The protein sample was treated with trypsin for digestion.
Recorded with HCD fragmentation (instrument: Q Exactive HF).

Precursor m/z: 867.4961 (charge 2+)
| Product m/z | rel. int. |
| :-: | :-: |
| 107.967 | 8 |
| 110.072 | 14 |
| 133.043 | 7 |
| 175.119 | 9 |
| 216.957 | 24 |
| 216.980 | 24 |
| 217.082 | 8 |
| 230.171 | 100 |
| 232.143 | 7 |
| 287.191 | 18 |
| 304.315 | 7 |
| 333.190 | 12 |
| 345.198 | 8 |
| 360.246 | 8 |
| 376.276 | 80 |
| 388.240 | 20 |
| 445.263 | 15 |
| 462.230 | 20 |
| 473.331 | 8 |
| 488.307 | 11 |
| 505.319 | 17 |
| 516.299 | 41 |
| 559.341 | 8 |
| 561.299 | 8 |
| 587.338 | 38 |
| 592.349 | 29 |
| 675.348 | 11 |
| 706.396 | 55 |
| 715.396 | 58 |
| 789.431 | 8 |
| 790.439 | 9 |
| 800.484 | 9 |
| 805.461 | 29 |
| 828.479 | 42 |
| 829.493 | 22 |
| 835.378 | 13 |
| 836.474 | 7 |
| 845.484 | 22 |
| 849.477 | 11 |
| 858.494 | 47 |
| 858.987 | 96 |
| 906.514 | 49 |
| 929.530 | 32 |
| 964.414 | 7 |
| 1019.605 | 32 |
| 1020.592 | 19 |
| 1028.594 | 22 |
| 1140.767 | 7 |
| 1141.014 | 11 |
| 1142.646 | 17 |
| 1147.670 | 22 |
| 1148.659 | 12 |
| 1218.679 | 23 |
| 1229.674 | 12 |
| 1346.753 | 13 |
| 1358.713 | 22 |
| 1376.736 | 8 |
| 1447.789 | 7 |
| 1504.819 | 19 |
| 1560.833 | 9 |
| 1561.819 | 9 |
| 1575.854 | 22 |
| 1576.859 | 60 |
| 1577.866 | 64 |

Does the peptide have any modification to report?
Yes; a TMT 6/10/11-plex tag on the N-terminus and a TMT 6/10/11-plex tag on K13.

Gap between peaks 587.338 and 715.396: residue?
They sit 128.058 apart, and that matches glutamine (Q) (residue mass 128.059).

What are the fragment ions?
y1+ +K[TMT6plex] at 376.276, y2+ +E at 505.319, y3+ +S at 592.349, y4+ +N at 706.396, y5+ +V at 805.461, y6+ +T at 906.514, y7+ +L at 1019.605, y8+ +Q at 1147.670, y9+ +A at 1218.679, y11+ +GA at 1346.753, y12+ +T at 1447.789, b1+ +[TMT6plex]-G at 287.191, b2+ +T at 388.240, b3+ +G at 445.263, b4+ +A at 516.299, b5+ +A at 587.338, b6+ +Q at 715.396, b7+ +L at 828.479, b8+ +T at 929.530, b9+ +V at 1028.594, b10+ +N at 1142.646, b11+ +S at 1229.674, b12+ +E at 1358.713, a2+ at 360.246, a4+ at 488.307, a5+ at 559.341, a7+ at 800.484, p-H2O++ at 858.494, p-NH3++ at 858.987, internal SE at 217.082, intact tag at 230.171

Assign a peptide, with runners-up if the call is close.
[TMT6plex]-GTGAAQLTVNSEK[TMT6plex]
Estimated confidence: 99%

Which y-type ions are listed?
y1, y2, y3, y4, y5, y6, y7, y8, y9, y11 and y12.

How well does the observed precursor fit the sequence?
The mass error is +3.0 ppm, as the calculated m/z is 867.4935.

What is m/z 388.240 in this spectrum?
You are looking at b2+ at m/z 388.240, which corresponds to the first 2 residues (GT), charge 1+.

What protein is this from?
AP-3 complex subunit beta (Ap3b2, A0ABK0LE23), residues 1096 to 1108; it is shared, with other genes numbering 1.